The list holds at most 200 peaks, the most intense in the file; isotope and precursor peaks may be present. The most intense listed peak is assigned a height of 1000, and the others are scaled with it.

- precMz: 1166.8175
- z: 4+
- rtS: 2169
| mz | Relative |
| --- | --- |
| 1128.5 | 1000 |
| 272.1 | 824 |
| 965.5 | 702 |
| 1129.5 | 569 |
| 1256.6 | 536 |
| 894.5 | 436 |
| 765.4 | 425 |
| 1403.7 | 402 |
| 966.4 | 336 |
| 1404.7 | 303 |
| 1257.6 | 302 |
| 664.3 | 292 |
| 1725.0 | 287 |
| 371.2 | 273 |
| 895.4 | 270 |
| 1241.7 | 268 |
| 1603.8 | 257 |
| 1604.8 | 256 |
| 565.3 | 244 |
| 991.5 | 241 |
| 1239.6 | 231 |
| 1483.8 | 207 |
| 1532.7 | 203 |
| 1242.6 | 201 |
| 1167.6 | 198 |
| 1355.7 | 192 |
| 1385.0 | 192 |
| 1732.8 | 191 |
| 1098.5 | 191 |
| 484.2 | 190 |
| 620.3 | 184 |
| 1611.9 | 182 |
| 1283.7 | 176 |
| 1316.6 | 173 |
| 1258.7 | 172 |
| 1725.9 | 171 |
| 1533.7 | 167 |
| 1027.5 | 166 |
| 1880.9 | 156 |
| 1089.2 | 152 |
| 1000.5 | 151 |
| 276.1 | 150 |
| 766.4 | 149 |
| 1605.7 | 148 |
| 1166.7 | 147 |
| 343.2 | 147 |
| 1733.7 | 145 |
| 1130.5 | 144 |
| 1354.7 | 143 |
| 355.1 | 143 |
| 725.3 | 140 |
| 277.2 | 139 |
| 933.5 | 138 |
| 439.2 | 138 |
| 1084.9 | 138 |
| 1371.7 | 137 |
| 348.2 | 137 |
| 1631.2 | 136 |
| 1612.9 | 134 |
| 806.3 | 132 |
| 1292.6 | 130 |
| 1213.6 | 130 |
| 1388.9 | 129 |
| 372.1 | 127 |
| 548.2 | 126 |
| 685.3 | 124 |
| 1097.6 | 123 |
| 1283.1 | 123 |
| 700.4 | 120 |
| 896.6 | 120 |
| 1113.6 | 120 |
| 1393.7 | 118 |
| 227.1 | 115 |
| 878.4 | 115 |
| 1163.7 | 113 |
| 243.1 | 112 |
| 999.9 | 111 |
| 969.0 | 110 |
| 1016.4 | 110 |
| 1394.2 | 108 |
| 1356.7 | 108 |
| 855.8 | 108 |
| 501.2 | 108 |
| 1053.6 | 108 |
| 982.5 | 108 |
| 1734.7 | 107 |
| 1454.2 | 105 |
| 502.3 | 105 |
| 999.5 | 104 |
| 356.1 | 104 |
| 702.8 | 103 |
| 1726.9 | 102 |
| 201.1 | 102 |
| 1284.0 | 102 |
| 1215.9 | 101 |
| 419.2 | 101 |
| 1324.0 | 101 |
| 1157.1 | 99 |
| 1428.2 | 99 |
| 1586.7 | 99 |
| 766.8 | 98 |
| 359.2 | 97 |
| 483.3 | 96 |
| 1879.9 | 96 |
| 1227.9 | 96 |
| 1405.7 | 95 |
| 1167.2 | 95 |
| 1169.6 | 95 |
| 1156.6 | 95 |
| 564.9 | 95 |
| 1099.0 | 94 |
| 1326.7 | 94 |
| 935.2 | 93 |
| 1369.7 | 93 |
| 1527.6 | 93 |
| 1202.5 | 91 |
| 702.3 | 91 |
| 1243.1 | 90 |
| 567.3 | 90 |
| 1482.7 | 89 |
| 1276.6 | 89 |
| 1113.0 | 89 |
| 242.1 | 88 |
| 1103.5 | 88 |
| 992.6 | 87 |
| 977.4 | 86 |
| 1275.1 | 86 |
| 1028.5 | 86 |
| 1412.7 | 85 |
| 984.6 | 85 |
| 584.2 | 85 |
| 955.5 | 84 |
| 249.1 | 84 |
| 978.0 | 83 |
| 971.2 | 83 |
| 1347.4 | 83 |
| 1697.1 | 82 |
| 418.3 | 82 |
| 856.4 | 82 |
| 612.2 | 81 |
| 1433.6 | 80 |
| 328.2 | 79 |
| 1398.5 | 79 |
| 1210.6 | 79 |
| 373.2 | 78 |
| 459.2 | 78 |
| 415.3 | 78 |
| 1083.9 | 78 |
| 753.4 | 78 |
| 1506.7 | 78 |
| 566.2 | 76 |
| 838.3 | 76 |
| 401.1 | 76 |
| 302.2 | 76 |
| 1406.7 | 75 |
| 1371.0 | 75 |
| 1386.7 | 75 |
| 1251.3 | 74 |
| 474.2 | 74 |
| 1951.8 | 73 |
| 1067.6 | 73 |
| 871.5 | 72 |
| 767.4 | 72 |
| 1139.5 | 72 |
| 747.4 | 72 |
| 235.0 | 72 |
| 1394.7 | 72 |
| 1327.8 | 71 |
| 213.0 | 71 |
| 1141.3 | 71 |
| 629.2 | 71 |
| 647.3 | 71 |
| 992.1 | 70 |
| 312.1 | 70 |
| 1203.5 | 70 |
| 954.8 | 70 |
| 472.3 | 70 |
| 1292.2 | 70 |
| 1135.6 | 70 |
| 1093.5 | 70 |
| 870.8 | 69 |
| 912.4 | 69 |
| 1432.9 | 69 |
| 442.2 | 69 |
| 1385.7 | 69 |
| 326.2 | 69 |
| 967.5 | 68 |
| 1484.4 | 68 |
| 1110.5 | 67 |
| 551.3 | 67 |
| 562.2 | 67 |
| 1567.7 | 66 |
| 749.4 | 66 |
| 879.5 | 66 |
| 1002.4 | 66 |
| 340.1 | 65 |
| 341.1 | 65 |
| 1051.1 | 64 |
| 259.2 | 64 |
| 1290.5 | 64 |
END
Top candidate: TGLVLTDIQREQQELKEQDQETMAFEAEFQYAETVFRDK
Probability: 99%
Formula: C203H315N53O71S
Theoretical neutral mass: 4663.2388 Da
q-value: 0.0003
Source protein: BUD13 homolog (BUD13, Q9BRD0)
Species: Homo sapiens
Order not fixed by the main ion series: T1-L3, L5-D7, I8-R10, E11-Q12, Q13-E14, K16-E17, Q18-D19, M23-A24, R37-K39
Annotated peaks: {"272.1": "b3", "343.2": "a4", "371.2": "b4", "418.3": "y3", "564.9": "y9++", "565.3": "y4", "566.2": "y4 isotope", "567.3": "b6-H2O", "647.3": "y5-NH3", "664.3": "y5", "700.4": "b7", "747.4": "y6-H2O", "765.4": "y6", "766.4": "y6 isotope", "894.5": "y7", "895.4": "y7 isotope", "965.5": "y8", "966.4": "y8 isotope", "991.5": "b17++", "1097.6": "b10", "1110.5": "y9-H2O", "1113.0": "b19++", "1128.5": "y9", "1129.5": "y9 isotope", "1156.6": "y19++", "1239.6": "y10-NH3", "1241.7": "b21++", "1256.6": "y10", "1257.6": "y10 isotope", "1292.6": "b22++", "1326.7": "a12", "1354.7": "b12", "1385.7": "y11-H2O", "1386.7": "y11-NH3", "1403.7": "y11", "1404.7": "y11 isotope", "1532.7": "y12", "1533.7": "y12 isotope", "1586.7": "y13-NH3", "1603.8": "y13", "1604.8": "y13 isotope", "1611.9": "b14", "1612.9": "b14 isotope", "1631.2": "b28++", "1725.0": "b15", "1725.9": "b15 isotope", "1732.8": "y14", "1733.7": "y14 isotope", "1879.9": "y15"}

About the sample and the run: Sample source (organism): Homo sapiens. Experimental condition: strain: HEK293A; material: cells; genotype: co-transfected NTD-RRP1B and CTD-PP1g split TurboID; treatment: biotin labeling; time: 4 h biotin labeling; extract: streptavidin affinity purification, on-bead digestion. Protease used: trypsin. Instrument used: LTQ Orbitrap. Fragmentation used: HCD. Low-resolution MS/MS; allow 0.5 m/z on fragment masses.